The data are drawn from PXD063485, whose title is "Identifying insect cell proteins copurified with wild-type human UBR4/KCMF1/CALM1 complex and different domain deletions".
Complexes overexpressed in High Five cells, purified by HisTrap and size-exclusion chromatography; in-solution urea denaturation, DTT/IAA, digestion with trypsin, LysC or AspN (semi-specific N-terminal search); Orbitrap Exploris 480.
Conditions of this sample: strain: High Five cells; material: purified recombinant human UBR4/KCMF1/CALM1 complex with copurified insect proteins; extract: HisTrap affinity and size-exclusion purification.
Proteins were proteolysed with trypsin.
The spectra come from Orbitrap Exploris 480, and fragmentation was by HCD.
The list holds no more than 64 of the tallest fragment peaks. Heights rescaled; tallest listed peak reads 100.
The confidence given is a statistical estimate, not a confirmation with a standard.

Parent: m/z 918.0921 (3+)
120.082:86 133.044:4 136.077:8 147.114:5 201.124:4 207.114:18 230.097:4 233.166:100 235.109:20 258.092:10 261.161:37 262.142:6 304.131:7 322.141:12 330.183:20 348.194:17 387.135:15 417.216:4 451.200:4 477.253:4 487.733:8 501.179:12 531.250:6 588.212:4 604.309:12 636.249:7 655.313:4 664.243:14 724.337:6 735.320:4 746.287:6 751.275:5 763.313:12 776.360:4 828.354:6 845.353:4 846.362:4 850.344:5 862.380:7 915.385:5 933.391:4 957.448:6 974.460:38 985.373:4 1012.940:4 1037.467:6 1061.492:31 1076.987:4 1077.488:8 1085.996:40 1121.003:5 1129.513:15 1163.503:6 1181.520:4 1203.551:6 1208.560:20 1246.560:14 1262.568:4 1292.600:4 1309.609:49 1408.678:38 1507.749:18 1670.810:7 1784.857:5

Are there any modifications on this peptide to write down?
Modified: yes (carbamidomethylation on C7).

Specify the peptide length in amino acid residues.
A total of 24 residues.

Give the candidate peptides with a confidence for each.
FISFSPC[Carbamidomethyl]ENYVVTFSPTGDRGEDK - 0.99

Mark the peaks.
120.082 immonium F, 133.044 immonium C(cam), 136.077 immonium Y, 147.114 y_1, 201.124 IS internal, 207.114 SF-CO internal, 230.097 PC[Carbamidomethyl]-CO internal, 233.166 a_2, 235.109 SF internal, 258.092 PC[Carbamidomethyl] internal, 261.161 b_2, 262.142 y_2, 304.131 SFS-H2O internal, 322.141 SFS internal, 330.183 b_3-H2O, 348.194 b_3, 387.135 PC[Carbamidomethyl]E internal, 477.253 b_4-H2O, 487.733 y_9++, 501.179 PC[Carbamidomethyl]EN internal, 531.250 y_10++, 604.309 y_5, 655.313 y_12++, 664.243 PC[Carbamidomethyl]ENY internal, 763.313 PC[Carbamidomethyl]ENYV internal, 776.360 y_7, 957.448 y_17++, 974.460 y_9, 1037.467 y_18++, 1061.492 y_10, 1076.987 y_19-H2O++, 1077.488 y_19-NH3++, 1085.996 y_19++, 1121.003 y_20-NH3++, 1129.513 y_20++, 1208.560 y_11, 1246.560 y_22++, 1309.609 y_12, 1408.678 y_13, 1507.749 y_14, 1670.810 y_15, 1784.857 y_16

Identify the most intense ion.
The peak at m/z 233.166 is the ion a_2, which here means the first 2 residues (FI), charge 1+, minus CO.